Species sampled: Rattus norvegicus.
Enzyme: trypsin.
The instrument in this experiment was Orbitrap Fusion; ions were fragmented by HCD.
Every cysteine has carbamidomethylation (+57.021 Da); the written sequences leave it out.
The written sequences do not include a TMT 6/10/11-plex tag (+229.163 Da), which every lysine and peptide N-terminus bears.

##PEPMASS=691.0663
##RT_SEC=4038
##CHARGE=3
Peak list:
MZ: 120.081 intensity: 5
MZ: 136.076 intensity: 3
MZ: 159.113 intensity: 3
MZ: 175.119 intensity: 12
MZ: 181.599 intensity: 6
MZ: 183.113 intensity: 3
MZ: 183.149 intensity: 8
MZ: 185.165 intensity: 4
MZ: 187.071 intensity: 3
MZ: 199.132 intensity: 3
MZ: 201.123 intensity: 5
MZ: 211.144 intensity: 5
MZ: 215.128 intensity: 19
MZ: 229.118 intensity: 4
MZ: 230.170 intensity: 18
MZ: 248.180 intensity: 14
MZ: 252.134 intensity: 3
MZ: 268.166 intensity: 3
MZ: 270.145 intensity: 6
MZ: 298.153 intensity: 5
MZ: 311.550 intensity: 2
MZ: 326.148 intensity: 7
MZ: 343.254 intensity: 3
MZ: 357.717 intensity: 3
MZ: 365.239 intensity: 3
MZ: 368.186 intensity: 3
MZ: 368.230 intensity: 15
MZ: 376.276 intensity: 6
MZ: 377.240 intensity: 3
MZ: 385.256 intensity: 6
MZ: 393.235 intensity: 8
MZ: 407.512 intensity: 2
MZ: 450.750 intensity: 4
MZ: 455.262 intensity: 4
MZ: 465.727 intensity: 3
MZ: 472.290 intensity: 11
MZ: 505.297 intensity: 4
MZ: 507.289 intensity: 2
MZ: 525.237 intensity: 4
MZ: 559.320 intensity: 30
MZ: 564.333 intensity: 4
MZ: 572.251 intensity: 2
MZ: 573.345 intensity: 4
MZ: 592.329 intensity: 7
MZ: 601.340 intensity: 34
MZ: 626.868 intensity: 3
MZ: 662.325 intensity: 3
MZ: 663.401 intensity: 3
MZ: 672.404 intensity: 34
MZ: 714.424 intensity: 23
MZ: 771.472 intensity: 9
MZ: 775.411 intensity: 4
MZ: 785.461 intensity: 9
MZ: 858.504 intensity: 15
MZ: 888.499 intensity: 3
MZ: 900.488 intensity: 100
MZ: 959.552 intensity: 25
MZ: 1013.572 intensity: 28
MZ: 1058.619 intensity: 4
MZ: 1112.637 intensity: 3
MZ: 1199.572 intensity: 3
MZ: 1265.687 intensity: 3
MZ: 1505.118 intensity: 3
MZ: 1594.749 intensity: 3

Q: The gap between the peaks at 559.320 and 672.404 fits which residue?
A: Between the peaks lies a gap of 113.084, matching leucine or isoleucine (L/I), for which the residue mass is 113.084.

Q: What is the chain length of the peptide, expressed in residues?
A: 17 residues long.

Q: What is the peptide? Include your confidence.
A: LEEIADLVTSVLSSPIR - firm, 99%

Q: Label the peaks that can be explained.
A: 175.119 [y(1)], 183.113 [int. VT-H2O], 183.149 [int. PI-CO], 187.071 [int. AD], 201.123 [int. VT], 211.144 [int. PI], 229.118 [int. DL], 230.170 [cleaved tag], 343.254 [b(1)], 368.230 [y(3)-NH3], 385.256 [y(3)], 455.262 [y(4)-NH3], 559.320 [y(5)], 573.345 [a(3)], 601.340 [b(3)], 672.404 [y(6)], 714.424 [b(4)], 771.472 [y(7)], 785.461 [b(5)], 858.504 [y(8)], 900.488 [b(6)], 959.552 [y(9)], 1013.572 [b(7)], 1058.619 [y(10)], 1112.637 [b(8)]

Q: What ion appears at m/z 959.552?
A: m/z 959.552 corresponds to y(9), i.e. the last 9 residues (TSVLSSPIR), charge 1+.